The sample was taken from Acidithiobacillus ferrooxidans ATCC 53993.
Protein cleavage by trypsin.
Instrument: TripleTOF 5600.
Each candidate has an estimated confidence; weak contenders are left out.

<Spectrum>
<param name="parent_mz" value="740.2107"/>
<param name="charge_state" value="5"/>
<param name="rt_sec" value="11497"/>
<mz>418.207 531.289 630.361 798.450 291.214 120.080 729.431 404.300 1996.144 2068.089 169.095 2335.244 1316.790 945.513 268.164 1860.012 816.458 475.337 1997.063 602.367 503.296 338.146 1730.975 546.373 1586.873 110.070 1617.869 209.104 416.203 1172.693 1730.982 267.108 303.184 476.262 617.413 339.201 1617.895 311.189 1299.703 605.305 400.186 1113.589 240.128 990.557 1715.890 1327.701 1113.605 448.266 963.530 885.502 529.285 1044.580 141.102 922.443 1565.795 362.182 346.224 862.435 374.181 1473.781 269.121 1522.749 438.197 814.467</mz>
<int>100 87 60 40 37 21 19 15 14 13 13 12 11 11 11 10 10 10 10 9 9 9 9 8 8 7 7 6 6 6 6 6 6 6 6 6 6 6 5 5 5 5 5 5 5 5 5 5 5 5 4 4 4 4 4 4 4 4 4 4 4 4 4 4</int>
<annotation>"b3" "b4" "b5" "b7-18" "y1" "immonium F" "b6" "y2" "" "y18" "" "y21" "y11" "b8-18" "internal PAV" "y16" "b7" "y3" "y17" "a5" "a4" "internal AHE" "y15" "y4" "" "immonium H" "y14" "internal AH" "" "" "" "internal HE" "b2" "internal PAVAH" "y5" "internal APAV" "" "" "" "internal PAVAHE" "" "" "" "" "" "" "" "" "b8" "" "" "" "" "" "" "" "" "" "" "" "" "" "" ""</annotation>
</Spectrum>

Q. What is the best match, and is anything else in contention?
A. (itraq4)-GTDLVVSFIQSAPAVAHELGEDAVREMLAAAIK(itraq4) - 99%

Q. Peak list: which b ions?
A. b2, b3, b4, b5, b6, b7 and b8.

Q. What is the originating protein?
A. VWA domain-containing protein (DN052_07800, A0A2W1K3Z1), residues 56 to 88 (shared; other genes: 1).